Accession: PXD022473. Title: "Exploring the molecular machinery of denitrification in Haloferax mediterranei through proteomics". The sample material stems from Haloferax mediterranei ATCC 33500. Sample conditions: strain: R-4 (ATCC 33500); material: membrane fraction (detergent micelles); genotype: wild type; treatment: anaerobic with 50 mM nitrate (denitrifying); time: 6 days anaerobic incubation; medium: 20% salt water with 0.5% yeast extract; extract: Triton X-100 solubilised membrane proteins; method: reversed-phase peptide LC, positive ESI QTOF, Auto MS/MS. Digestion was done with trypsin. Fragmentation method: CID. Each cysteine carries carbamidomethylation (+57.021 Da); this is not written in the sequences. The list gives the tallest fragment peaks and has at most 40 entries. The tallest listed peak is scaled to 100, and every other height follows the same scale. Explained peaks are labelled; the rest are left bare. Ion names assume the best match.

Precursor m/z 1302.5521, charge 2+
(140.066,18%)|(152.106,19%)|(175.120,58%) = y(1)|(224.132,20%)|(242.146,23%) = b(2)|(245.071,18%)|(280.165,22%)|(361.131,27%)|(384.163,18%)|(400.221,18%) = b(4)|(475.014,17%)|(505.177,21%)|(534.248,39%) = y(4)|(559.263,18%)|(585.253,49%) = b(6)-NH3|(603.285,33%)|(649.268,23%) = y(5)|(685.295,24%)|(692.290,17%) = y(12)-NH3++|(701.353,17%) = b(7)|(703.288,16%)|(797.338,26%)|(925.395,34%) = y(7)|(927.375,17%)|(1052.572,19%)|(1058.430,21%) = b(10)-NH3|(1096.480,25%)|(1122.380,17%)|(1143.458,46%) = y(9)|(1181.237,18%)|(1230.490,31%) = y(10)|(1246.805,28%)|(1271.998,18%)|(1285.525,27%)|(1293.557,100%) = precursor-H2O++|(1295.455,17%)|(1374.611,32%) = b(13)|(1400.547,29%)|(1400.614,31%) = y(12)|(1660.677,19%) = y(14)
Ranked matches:
1. QLTGSDVQDMEGLSSMEFDEETR | confident, 99%
Modified residues: none
Calculated monoisotopic mass: 2603.1003 Da
Error: -4.1 ppm
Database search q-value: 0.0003
From protein: Phosphoesterase (hflC, I3R2N0)
Location: 291-313
Neutral mass: 2603.090 Da
Order not shown by the fragments: Q1-L2, T3-G4, S5-V7, Q8-D9, M10-E11, G12-L13, S15-M16, E17-F18, E20-T22